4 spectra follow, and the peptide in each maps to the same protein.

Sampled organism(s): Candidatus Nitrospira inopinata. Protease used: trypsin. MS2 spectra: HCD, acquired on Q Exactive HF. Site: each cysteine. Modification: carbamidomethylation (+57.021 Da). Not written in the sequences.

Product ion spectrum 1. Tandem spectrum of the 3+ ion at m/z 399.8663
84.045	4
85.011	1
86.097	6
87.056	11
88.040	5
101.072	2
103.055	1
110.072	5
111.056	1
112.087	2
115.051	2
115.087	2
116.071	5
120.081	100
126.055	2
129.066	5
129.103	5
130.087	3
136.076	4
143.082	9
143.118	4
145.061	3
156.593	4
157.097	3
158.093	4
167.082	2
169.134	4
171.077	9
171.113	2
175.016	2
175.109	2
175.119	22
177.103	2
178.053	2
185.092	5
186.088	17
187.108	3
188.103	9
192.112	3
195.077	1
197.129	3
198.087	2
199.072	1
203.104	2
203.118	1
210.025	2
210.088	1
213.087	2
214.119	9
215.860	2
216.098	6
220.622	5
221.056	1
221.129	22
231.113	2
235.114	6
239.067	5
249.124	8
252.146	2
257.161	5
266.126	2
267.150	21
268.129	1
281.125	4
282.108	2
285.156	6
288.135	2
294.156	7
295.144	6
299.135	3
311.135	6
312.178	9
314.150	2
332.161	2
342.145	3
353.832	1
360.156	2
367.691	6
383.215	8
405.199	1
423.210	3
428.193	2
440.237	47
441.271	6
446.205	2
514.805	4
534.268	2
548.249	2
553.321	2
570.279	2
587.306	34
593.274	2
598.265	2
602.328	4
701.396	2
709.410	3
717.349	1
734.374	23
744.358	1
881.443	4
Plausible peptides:
* NTTFFFGAHR (prob. 0.99)
Explained peaks: 175.119 (y1) | 312.178 (y2) | 156.593 (y2(2+)) | 383.215 (y3) | 192.112 (y3(2+)) | 440.237 (y4) | 220.622 (y4(2+)) | 587.306 (y5) | 294.156 (y5(2+)) | 734.374 (y6) | 367.691 (y6(2+)) | 881.443 (y7) | 216.098 (b2) | 158.093 (y1-NH3) | 423.210 (y4-NH3) | 570.279 (y5-NH3) | 717.349 (y6-NH3) | 198.087 (b2-H2O) | 199.072 (b2-NH3) | 299.135 (b3-H2O) | 446.205 (b4-H2O) | 593.274 (b5-H2O) | 87.056 (a1) | 188.103 (a2) | 101.072 (int. GA-CO) | 129.066 (int. GA) | 175.109 (int. TT-CO) | 185.092 (int. TT-H2O) | 203.104 (int. TT) | 221.129 (int. TF-CO) | 231.113 (int. TF-H2O) | 249.124 (int. TF) | 266.126 (int. GAH) | 267.150 (int. FF-CO) | 295.144 (int. FF) | 110.072 (immonium H) | 112.087 (immonium R-NH3) | 120.081 (immonium F)

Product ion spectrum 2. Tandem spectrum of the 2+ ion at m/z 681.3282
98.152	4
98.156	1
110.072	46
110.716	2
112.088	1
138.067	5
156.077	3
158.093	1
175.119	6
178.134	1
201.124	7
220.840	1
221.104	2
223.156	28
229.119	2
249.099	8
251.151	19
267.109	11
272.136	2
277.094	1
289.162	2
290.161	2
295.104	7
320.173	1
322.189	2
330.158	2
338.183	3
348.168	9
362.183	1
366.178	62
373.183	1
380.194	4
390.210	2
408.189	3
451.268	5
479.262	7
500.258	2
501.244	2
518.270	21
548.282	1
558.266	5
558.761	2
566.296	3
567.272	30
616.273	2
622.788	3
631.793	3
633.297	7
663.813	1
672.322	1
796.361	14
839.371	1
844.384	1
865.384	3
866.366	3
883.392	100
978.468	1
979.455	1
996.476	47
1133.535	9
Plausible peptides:
* VEHISYDQTNR (prob. 0.99)
Explained peaks: 175.119 (y1) | 289.162 (y2) | 390.210 (y3) | 518.270 (y4) | 633.297 (y5) | 796.361 (y6) | 883.392 (y7) | 996.476 (y8) | 1133.535 (y9) | 567.272 (y9(2+)) | 631.793 (y10(2+)) | 229.119 (b2) | 366.178 (b3) | 479.262 (b4) | 566.296 (b5) | 844.384 (b7) | 158.093 (y1-NH3) | 272.136 (y2-NH3) | 373.183 (y3-NH3) | 500.258 (y4-H2O) | 501.244 (y4-NH3) | 616.273 (y5-NH3) | 865.384 (y7-H2O) | 866.366 (y7-NH3) | 978.468 (y8-H2O) | 979.455 (y8-NH3) | 558.266 (y9-H2O(2+)) | 558.761 (y9-NH3(2+)) | 622.788 (y10-H2O(2+)) | 348.168 (b3-H2O) | 548.282 (b5-H2O) | 201.124 (a2) | 338.183 (a3) | 451.268 (a4) | 672.322 (prec-H2O(2+)) | 223.156 (int. HI-CO) | 249.099 (int. EH-H2O) | 251.151 (int. HI) | 267.109 (int. EH) | 362.183 (int. EHI-H2O) | 380.194 (int. EHI) | 110.072 (immonium H) | 112.088 (immonium R-NH3)

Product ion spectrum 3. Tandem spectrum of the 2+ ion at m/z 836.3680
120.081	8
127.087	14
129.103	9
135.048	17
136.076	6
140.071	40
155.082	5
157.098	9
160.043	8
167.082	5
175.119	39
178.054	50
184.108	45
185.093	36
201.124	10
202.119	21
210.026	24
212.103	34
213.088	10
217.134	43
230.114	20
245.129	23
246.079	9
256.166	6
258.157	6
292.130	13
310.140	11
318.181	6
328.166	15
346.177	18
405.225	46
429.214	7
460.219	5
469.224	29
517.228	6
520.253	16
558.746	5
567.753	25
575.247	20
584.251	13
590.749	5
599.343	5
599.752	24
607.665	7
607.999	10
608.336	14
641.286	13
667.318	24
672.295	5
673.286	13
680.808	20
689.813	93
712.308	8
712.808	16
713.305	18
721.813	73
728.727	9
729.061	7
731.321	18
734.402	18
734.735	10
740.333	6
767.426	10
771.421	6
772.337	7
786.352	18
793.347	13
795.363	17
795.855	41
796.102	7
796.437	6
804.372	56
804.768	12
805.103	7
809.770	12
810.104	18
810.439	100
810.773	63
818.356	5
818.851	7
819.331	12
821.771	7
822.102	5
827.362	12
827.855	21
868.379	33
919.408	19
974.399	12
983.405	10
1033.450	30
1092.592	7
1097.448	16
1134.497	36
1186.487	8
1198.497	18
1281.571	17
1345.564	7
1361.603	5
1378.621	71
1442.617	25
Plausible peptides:
* QTPFTNDHFDFM[+15.9949]R (prob. 0.99)
Explained peaks: 175.119 (y1) | 469.224 (y3) | 584.251 (y4) | 731.321 (y5) | 868.379 (y6) | 983.405 (y7) | 1097.448 (y8) | 1198.497 (y9) | 599.752 (y9(2+)) | 1345.564 (y10) | 673.286 (y10(2+)) | 1442.617 (y11) | 721.813 (y11(2+)) | 772.337 (y12(2+)) | 230.114 (b2) | 258.157 (y2-CH4SO) | 405.225 (y3-CH4SO) | 520.253 (y4-CH4SO) | 667.318 (y5-CH4SO) | 713.305 (y5-H2O) | 919.408 (y7-CH4SO) | 1033.450 (y8-CH4SO) | 1134.497 (y9-CH4SO) | 567.753 (y9-CH4SO(2+)) | 590.749 (y9-H2O(2+)) | 1281.571 (y10-CH4SO) | 641.286 (y10-CH4SO(2+)) | 1378.621 (y11-CH4SO) | 689.813 (y11-CH4SO(2+)) | 712.808 (y11-H2O(2+)) | 740.333 (y12-CH4SO(2+)) | 212.103 (b2-H2O) | 213.088 (b2-NH3) | 310.140 (b3-NH3) | 672.295 (b6-NH3) | 1186.487 (b10-NH3) | 202.119 (a2) | 804.372 (prec-CH4SO(2+)) | 827.362 (prec-H2O(2+)) | 827.855 (prec-NH3(2+)) | 328.166 (int. TPF-H2O) | 346.177 (int. TPF) | 460.219 (int. PFTN) | 575.247 (int. PFTND) | 712.308 (int. PFTNDH) | 120.081 (immonium F)

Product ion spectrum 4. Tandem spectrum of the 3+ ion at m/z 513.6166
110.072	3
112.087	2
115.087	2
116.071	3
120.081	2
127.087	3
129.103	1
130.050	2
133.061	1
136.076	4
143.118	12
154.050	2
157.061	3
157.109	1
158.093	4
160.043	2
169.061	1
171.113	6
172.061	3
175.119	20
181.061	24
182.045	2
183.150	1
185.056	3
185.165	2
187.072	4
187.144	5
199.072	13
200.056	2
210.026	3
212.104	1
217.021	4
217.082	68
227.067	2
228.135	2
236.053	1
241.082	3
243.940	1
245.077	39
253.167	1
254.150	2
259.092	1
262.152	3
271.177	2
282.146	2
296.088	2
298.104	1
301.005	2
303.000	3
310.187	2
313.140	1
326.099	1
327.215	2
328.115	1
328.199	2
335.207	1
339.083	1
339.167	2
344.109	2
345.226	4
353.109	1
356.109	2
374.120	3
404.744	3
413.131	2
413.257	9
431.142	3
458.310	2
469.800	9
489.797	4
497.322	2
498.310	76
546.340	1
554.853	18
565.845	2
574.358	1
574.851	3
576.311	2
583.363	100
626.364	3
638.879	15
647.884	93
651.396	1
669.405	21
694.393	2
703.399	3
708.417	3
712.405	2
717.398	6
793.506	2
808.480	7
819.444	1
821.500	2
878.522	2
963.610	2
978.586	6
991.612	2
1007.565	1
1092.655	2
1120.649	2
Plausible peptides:
* DEEGLGIRPNIGIR (prob. 0.99)
Explained peaks: 175.119 (y1) | 345.226 (y3) | 458.310 (y4) | 669.405 (y6) | 335.207 (y6(2+)) | 413.257 (y7(2+)) | 469.800 (y8(2+)) | 498.310 (y9(2+)) | 554.853 (y10(2+)) | 583.363 (y11(2+)) | 647.884 (y12(2+)) | 712.405 (y13(2+)) | 245.077 (b2) | 374.120 (b3) | 431.142 (b4) | 157.109 (y1-H2O) | 158.093 (y1-NH3) | 271.177 (y2-NH3) | 327.215 (y3-H2O) | 328.199 (y3-NH3) | 808.480 (y7-NH3) | 404.744 (y7-NH3(2+)) | 978.586 (y9-NH3) | 489.797 (y9-NH3(2+)) | 546.340 (y10-NH3(2+)) | 574.851 (y11-NH3(2+)) | 638.879 (y12-H2O(2+)) | 703.399 (y13-H2O(2+)) | 227.067 (b2-H2O) | 356.109 (b3-H2O) | 413.131 (b4-H2O) | 217.082 (a2) | 143.118 (int. GL-CO) | 169.061 (int. EG-H2O) | 171.113 (int. GL) | 187.072 (int. EG) | 212.104 (int. PN) | 228.135 (int. NI) | 241.082 (int. EE-H2O) | 259.092 (int. EE) | 112.087 (immonium R-NH3)

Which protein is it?
Putative Iron(III) dicitrate transport protein FecA (NITINOP_1884, A0A0S4KUJ1).

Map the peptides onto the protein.
DEEGLGIRPNIGIR (123-136), QTPFTNDHFDFMR (306-318), VEHISYDQTNR (486-496), NTTFFFGAHR (526-535).

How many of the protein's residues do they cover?
48 of its 790 residues (6%).